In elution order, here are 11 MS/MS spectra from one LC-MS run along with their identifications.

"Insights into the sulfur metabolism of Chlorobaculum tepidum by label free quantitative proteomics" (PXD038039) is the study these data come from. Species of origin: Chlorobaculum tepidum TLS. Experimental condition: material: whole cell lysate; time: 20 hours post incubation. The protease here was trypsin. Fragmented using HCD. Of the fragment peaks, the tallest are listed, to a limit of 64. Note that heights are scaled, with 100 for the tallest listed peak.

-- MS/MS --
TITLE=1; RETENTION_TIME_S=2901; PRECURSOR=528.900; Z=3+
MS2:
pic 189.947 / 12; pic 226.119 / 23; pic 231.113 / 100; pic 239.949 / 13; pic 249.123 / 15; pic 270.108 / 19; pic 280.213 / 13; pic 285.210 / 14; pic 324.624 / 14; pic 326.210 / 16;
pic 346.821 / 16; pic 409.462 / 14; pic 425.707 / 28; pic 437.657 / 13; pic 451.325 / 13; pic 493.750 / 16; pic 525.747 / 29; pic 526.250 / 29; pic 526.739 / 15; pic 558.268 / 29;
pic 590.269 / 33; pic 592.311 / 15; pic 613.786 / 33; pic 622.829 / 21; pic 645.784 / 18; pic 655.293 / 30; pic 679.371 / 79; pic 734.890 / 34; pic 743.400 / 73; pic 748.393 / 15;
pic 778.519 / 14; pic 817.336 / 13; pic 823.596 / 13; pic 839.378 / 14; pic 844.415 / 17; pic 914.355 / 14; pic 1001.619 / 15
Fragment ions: [(425.707, "y(7)(2+)"), (525.747, "y(9)(2+)"), (590.269, "y(10)(2+)"), (493.750, "y(9)-CH4SO(2+)"), (558.268, "y(10)-CH4SO(2+)"), (645.784, "y(11)-H2O(2+)"), (249.123, "a(2)"), (526.250, "y(9)(2+) 13C")]
Suggested sequence: EFEEAEAM[+15.9949]REAEK 90%

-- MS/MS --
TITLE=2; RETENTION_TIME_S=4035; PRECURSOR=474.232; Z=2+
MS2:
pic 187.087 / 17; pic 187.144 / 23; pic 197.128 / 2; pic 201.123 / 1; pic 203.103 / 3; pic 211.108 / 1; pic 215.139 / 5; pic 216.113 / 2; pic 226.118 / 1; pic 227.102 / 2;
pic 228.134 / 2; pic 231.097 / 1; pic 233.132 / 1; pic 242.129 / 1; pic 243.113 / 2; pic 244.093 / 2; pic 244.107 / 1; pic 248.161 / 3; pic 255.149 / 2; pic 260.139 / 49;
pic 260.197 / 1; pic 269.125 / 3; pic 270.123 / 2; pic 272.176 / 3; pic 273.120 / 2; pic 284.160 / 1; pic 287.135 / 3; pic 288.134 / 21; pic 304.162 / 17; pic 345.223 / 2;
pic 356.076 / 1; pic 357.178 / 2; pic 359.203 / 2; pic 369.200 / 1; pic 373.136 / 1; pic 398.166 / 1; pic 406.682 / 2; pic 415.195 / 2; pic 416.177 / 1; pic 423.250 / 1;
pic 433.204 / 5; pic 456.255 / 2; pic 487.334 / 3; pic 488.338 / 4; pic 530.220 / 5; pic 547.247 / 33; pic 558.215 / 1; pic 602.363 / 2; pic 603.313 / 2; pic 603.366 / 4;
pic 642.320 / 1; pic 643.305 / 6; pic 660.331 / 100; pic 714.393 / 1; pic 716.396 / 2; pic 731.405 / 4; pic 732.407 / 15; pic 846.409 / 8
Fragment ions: [(304.162, "y(2)"), (433.204, "y(3)"), (547.247, "y(4)"), (660.331, "y(5)"), (846.409, "y(6)"), (288.134, "b(2)"), (287.135, "y(2)-NH3"), (415.195, "y(3)-H2O"), (416.177, "y(3)-NH3"), (530.220, "y(4)-NH3"), (642.320, "y(5)-H2O"), (643.305, "y(5)-NH3"), (270.123, "b(2)-H2O"), (260.139, "a(2)"), (228.134, "int. LN"), (244.093, "int. NE"), (357.178, "int. LNE"), (373.136, "int. NEE")]
Suggested sequence: TWLNEER 99%

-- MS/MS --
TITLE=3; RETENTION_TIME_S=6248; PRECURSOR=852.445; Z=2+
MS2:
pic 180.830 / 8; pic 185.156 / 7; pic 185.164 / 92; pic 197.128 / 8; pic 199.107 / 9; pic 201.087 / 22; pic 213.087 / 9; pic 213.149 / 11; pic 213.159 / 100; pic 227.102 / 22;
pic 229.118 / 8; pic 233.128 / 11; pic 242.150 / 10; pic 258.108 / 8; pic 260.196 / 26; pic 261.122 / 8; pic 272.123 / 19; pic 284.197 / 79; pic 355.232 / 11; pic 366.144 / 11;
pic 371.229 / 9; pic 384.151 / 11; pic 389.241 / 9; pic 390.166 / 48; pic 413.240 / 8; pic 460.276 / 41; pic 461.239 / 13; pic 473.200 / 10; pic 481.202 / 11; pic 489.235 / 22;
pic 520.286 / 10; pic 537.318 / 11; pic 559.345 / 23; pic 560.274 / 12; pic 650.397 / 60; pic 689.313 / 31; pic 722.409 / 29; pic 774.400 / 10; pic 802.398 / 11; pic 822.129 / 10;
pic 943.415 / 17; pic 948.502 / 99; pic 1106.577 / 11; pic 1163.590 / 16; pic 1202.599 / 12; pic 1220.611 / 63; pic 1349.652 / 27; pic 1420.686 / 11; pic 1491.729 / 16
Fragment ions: [(260.196, "y(2)"), (389.241, "y(3)"), (460.276, "y(4)"), (559.345, "y(5)"), (722.409, "y(6)"), (948.502, "y(8)"), (1106.577, "y(10)"), (1163.590, "y(11)"), (1220.611, "y(12)"), (1349.652, "y(13)"), (1420.686, "y(14)"), (1491.729, "y(15)"), (213.159, "b(2)"), (284.197, "b(3)"), (355.232, "b(4)"), (371.229, "y(3)-H2O"), (1202.599, "y(12)-H2O"), (185.164, "a(2)"), (199.107, "int. TP"), (201.087, "int. AE"), (227.102, "int. PE"), (242.150, "int. VAA"), (258.108, "int. AEG"), (272.123, "int. AAE"), (390.166, "int. PEY"), (413.240, "int. VAEL"), (489.235, "int. PEYV"), (560.274, "int. PEYVA"), (689.313, "int. PEYVAE")]
Suggested sequence: LVAAEGGGTPEYVAELK 99%

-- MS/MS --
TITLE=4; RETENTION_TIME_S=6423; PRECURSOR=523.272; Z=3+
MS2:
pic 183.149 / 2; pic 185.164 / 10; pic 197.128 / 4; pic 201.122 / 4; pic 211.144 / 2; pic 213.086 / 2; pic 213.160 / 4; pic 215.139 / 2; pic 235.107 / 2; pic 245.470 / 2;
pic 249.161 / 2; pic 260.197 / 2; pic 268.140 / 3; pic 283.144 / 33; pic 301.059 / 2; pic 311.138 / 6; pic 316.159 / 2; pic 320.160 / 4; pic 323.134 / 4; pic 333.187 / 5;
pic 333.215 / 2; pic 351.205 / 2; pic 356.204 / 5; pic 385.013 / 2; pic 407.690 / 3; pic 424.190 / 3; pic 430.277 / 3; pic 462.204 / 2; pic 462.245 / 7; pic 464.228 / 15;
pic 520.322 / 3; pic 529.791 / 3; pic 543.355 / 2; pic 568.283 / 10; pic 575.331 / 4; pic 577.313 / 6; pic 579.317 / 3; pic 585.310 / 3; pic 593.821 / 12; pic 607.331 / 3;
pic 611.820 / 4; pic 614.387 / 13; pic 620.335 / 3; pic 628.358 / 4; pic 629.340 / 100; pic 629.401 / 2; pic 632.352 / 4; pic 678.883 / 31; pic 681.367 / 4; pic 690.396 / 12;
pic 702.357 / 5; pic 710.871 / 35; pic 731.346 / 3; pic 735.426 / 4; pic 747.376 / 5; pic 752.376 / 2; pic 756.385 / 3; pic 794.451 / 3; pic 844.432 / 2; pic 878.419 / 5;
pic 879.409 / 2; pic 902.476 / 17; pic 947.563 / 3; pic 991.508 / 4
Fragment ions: [(333.187, "y(3)"), (464.228, "y(4)"), (577.313, "y(5)"), (690.396, "y(6)"), (902.476, "y(8)"), (529.791, "y(9)(2+)"), (593.821, "y(10)(2+)"), (629.340, "y(11)(2+)"), (710.871, "y(12)(2+)"), (311.138, "b(2)"), (878.419, "b(7)"), (991.508, "b(8)"), (316.159, "y(3)-NH3"), (585.310, "y(10)-NH3(2+)"), (620.335, "y(11)-H2O(2+)"), (702.357, "y(12)-NH3(2+)"), (283.144, "a(2)"), (213.086, "int. PD"), (235.107, "int. YA"), (356.204, "int. AQR")]
Suggested sequence: FYAQRPDLIMTGR 99%

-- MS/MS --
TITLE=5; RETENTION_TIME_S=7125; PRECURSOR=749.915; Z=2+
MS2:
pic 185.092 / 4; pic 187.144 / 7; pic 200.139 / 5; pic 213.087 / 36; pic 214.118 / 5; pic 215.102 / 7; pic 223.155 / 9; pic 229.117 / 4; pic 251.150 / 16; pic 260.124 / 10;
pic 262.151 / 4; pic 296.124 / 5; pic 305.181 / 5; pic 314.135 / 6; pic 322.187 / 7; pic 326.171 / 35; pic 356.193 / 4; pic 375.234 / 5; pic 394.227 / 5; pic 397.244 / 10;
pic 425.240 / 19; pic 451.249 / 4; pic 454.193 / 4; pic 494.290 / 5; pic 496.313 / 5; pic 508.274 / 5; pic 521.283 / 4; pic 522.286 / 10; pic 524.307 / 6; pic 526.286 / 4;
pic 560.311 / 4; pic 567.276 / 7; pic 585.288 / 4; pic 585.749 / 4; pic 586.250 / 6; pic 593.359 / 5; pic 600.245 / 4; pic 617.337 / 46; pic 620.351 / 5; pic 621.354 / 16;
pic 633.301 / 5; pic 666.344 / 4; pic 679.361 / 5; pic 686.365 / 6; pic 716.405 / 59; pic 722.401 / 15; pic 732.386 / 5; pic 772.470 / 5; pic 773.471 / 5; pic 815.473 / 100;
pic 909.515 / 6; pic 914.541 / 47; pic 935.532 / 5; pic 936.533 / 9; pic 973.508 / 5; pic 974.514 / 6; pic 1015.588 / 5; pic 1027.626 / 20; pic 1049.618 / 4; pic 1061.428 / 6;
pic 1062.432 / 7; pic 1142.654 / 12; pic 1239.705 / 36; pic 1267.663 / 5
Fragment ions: [(262.151, "y(2)"), (375.234, "y(3)"), (560.311, "y(5)"), (617.337, "y(6)"), (716.405, "y(7)"), (815.473, "y(8)"), (914.541, "y(9)"), (1027.626, "y(10)"), (1142.654, "y(11)"), (1239.705, "y(12)"), (620.351, "y(12)(2+)"), (260.124, "b(3)"), (585.288, "b(6)"), (454.193, "b(5)-H2O"), (567.276, "b(6)-H2O"), (666.344, "b(7)-H2O"), (185.092, "int. PD-CO"), (213.087, "int. PD"), (229.117, "int. DL"), (296.124, "int. TPD-H2O"), (314.135, "int. TPD"), (326.171, "int. PDL"), (356.193, "int. GNAI"), (425.240, "int. PDLV"), (524.307, "int. PDLVV")]
Suggested sequence: SATPDLVVVGNAISR 99%

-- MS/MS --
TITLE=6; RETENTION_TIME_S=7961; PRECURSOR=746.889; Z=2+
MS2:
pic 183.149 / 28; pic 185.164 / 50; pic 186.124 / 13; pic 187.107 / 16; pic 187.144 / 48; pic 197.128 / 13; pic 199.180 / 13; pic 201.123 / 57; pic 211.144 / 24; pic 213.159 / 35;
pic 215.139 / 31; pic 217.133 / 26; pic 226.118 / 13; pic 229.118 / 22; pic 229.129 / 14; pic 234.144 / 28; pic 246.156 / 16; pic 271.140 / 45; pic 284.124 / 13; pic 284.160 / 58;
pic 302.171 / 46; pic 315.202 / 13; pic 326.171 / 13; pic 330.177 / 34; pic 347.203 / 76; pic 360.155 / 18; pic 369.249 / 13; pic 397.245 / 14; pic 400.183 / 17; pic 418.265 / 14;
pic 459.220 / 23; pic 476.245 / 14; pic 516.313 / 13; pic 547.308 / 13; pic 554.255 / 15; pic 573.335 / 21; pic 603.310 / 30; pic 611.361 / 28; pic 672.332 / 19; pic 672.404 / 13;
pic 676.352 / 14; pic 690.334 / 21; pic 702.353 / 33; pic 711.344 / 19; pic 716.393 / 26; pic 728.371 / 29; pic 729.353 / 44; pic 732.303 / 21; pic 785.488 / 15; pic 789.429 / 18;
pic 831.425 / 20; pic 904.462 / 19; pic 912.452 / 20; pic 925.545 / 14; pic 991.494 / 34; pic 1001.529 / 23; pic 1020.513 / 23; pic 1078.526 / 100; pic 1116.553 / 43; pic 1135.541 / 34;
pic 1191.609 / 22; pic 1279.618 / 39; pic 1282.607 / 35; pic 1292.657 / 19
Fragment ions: [(234.144, "y(2)"), (418.265, "y(4)"), (547.308, "y(5)"), (676.352, "y(6)"), (789.429, "y(7)"), (904.462, "y(8)"), (991.494, "y(9)"), (1078.526, "y(10)"), (1191.609, "y(11)"), (1292.657, "y(12)"), (201.123, "b(2)"), (302.171, "b(3)"), (284.160, "b(3)-H2O"), (397.245, "b(4)-H2O")]
Suggested sequence: SLTLSSDIEEAISK 99%
Further peaks fit a co-eluting peptide: IPFDFQNDVIER (2+, m/z 746.88): b(2) 211.144, y(4) 516.313, y(8) 1020.513, y(9) 1135.541, y(10) 1282.607

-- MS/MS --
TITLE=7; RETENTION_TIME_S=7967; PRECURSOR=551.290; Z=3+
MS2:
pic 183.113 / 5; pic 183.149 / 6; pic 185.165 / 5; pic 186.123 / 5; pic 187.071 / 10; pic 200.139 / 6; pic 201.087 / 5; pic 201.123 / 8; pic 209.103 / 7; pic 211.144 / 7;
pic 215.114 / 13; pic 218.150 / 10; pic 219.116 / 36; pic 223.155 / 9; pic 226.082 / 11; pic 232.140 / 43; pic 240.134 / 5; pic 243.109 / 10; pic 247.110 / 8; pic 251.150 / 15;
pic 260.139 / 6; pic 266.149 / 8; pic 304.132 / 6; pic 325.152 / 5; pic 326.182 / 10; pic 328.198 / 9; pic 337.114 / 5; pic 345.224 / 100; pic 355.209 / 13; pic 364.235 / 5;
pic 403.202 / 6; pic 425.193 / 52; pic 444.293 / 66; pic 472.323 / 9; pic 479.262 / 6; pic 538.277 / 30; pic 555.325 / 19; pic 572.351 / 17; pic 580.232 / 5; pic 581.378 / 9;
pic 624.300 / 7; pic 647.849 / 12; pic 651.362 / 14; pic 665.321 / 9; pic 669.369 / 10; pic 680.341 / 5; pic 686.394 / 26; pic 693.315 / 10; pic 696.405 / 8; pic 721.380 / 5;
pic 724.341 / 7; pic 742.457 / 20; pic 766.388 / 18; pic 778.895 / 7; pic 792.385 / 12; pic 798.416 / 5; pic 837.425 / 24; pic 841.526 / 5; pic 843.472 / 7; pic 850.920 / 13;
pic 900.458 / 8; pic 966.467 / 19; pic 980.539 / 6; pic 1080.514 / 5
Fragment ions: [(232.140, "y(2)"), (345.224, "y(3)"), (444.293, "y(4)"), (572.351, "y(5)"), (686.394, "y(6)"), (425.193, "b(3)"), (538.277, "b(4)"), (651.362, "b(5)"), (326.182, "b(5)(2+)"), (766.388, "b(6)"), (837.425, "b(7)"), (966.467, "b(8)"), (1080.514, "b(9)"), (215.114, "y(2)-NH3"), (328.198, "y(3)-NH3"), (555.325, "y(5)-NH3"), (669.369, "y(6)-NH3"), (798.416, "y(7)-NH3"), (260.139, "a(2)"), (187.071, "int. DA"), (201.087, "int. AE"), (223.155, "int. HI-CO"), (243.109, "int. NQ"), (251.150, "int. HI"), (364.235, "int. HII"), (479.262, "int. HIID")]
Suggested sequence: TWHIIDAENQVLGR 99%
Further peaks fit a co-eluting peptide: M[+15.9949]VGVVGSDFGKEHFDLLHAK (4+, m/z 551.28): y(2) 218.150, b(2) 247.110, b(3) 304.132, y(3) 355.209, b(4) 403.202, y(5) 581.378, y(6) 696.405, y(7) 843.472

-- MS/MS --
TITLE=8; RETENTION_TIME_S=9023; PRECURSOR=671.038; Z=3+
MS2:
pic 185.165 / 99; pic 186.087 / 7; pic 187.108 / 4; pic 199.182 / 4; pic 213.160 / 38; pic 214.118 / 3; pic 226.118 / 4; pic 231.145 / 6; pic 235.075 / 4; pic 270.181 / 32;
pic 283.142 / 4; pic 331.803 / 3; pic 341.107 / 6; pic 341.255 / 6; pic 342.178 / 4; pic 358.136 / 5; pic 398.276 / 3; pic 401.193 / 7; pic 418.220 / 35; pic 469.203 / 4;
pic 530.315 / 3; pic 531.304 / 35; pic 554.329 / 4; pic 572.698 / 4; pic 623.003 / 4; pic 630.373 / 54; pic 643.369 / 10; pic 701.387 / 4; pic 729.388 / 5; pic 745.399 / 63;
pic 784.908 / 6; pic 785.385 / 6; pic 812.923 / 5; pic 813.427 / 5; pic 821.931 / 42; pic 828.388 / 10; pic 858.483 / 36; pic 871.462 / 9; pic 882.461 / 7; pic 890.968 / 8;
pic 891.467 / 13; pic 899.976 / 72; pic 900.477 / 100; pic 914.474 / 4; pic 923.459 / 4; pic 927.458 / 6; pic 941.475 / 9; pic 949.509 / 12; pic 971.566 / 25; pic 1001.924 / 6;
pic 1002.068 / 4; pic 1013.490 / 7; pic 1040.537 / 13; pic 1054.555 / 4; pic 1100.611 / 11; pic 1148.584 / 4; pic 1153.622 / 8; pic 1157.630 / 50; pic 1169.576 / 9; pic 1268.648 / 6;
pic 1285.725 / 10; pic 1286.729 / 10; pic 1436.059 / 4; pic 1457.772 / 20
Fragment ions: [(418.220, "y(3)"), (531.304, "y(4)"), (630.373, "y(5)"), (745.399, "y(6)"), (858.483, "y(7)"), (971.566, "y(8)"), (1100.611, "y(9)"), (1157.630, "y(10)"), (1285.725, "y(11)"), (643.369, "y(11)(2+)"), (1457.772, "y(13)"), (729.388, "y(13)(2+)"), (821.931, "y(15)(2+)"), (871.462, "y(16)(2+)"), (899.976, "y(17)(2+)"), (949.509, "y(18)(2+)"), (213.160, "b(2)"), (270.181, "b(3)"), (554.329, "b(6)"), (1040.537, "b(11)"), (1153.622, "b(12)"), (401.193, "y(3)-NH3"), (784.908, "y(14)-NH3(2+)"), (812.923, "y(15)-H2O(2+)"), (890.968, "y(17)-H2O(2+)"), (891.467, "y(17)-NH3(2+)"), (185.165, "a(2)"), (186.087, "int. GQ"), (214.118, "int. GVG"), (342.178, "int. GVGQ"), (358.136, "int. GQGD"), (813.427, "y(15)-H2O(2+) 13C"), (900.477, "y(17)(2+) 13C"), (1286.729, "y(11) 13C")]
Suggested sequence: IVGVGQGDKGEIIDVIGWR 99%

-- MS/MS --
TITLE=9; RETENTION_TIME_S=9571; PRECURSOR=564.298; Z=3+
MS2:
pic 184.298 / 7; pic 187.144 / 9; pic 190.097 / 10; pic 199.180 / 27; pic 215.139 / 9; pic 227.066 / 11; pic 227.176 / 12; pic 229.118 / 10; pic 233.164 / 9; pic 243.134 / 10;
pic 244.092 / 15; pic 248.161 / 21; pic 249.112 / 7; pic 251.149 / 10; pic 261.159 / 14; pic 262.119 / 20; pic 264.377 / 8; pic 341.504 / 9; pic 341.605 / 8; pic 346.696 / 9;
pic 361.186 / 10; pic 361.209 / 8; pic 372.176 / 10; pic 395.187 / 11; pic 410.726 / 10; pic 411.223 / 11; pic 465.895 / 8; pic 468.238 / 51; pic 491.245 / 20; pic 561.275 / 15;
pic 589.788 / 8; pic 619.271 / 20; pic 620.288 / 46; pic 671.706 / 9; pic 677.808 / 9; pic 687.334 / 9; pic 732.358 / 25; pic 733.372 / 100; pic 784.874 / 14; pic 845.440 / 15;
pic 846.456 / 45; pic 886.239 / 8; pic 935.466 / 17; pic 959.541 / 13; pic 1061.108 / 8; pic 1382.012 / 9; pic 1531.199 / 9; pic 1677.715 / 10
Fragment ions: [(248.161, "y(2)"), (491.245, "y(4)"), (620.288, "y(5)"), (733.372, "y(6)"), (846.456, "y(7)"), (959.541, "y(8)"), (262.119, "b(2)"), (361.186, "b(3)"), (619.271, "b(5)"), (732.358, "b(6)"), (845.440, "b(7)"), (199.180, "int. IL-CO"), (215.139, "int. EI-CO"), (227.176, "int. IL"), (229.118, "int. VE"), (243.134, "int. EI"), (244.092, "int. EN"), (372.176, "int. EEI")]
Suggested sequence: FNVEEILIIENETK 90%

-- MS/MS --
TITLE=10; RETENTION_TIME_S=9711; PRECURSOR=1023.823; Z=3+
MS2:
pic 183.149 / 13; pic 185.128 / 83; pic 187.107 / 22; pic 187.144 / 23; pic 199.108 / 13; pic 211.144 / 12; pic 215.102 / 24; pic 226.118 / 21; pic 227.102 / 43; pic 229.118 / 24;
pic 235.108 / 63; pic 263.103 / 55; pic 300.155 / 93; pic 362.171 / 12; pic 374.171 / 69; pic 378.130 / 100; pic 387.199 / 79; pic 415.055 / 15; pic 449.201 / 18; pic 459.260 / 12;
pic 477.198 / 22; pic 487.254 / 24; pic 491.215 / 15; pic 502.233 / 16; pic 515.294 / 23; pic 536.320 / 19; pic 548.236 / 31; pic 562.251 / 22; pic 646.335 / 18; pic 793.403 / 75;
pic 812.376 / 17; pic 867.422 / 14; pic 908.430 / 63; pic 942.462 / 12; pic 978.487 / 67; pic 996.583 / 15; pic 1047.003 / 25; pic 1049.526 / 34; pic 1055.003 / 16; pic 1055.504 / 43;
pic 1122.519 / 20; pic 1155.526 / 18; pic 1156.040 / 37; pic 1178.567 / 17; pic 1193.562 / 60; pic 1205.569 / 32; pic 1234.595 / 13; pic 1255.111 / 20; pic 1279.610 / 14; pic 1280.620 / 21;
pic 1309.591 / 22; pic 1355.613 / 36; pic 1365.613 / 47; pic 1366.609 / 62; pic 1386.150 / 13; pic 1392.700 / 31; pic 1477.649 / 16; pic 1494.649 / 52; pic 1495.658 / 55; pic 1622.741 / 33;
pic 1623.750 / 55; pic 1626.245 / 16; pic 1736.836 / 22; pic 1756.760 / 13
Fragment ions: [(387.199, "y(3)"), (515.294, "y(4)"), (646.335, "y(5)"), (793.403, "y(6)"), (908.430, "y(7)"), (1122.519, "y(9)"), (1193.562, "y(10)"), (1365.613, "y(12)"), (1494.649, "y(13)"), (1622.741, "y(14)"), (1055.003, "y(18)(2+)"), (1155.526, "y(20)(2+)"), (185.128, "b(2)"), (300.155, "b(3)"), (562.251, "b(5)"), (362.171, "int. FDV"), (374.171, "int. PEF"), (378.130, "int. DFD"), (477.198, "int. DFDV"), (487.254, "int. PEFL"), (491.215, "int. IDFD"), (1366.609, "y(12) 13C"), (1495.658, "y(13) 13C"), (1623.750, "y(14) 13C")]
Suggested sequence: AIDFDVVSNPEFLKEGDAVDDFMKPDR 99%
Further peaks fit a co-eluting peptide: TIM[+15.9949]GGIHSTFMYPQVLTEAPETDYVVR (3+, m/z 1024.50): y(4) 536.320, y(8) 978.487, y(9) 1049.526, y(10) 1178.567, y(11) 1279.610, b(12) 1355.613, y(12) 1392.700

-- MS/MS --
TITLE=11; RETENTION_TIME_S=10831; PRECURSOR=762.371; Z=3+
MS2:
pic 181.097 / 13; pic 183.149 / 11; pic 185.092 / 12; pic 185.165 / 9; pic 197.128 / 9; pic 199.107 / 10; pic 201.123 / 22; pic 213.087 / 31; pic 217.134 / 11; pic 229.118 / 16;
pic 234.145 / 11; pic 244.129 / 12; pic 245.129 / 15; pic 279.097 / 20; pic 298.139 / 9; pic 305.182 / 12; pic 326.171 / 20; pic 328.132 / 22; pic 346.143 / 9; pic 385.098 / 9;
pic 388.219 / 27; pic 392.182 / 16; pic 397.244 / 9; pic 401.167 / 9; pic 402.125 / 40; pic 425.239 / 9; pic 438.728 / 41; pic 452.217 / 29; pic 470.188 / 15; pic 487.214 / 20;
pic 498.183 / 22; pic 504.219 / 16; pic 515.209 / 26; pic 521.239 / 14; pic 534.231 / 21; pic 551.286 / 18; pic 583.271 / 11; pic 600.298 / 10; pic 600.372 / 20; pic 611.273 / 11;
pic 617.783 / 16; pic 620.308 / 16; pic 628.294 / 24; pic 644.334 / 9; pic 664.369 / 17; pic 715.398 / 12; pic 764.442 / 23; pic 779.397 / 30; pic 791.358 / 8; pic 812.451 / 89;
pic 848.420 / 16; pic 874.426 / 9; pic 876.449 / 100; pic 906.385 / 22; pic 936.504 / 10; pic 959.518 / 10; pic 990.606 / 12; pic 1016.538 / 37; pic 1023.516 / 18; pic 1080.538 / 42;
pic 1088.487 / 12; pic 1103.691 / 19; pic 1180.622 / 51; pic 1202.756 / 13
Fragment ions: [(305.182, "y(3)"), (452.217, "y(4)"), (551.286, "y(5)"), (664.369, "y(6)"), (779.397, "y(7)"), (876.449, "y(8)"), (438.728, "y(8)(2+)"), (1023.516, "y(9)"), (1080.538, "y(10)"), (402.125, "b(4)"), (515.209, "b(5)"), (628.294, "b(6)"), (791.358, "b(7)"), (906.385, "b(8)"), (388.219, "y(4)-CH4SO"), (600.372, "y(6)-CH4SO"), (715.398, "y(7)-CH4SO"), (812.451, "y(8)-CH4SO"), (959.518, "y(9)-CH4SO"), (1016.538, "y(10)-CH4SO"), (385.098, "b(4)-NH3"), (498.183, "b(5)-NH3"), (1088.487, "b(10)-H2O"), (487.214, "a(5)"), (600.298, "a(6)"), (244.129, "int. SVG"), (326.171, "int. PDL"), (392.182, "int. IYD"), (401.167, "int. GDDI"), (425.239, "int. PDLV")]
Suggested sequence: NGDDIIYDLSVGFPDLVM[+15.9949]GTK 99%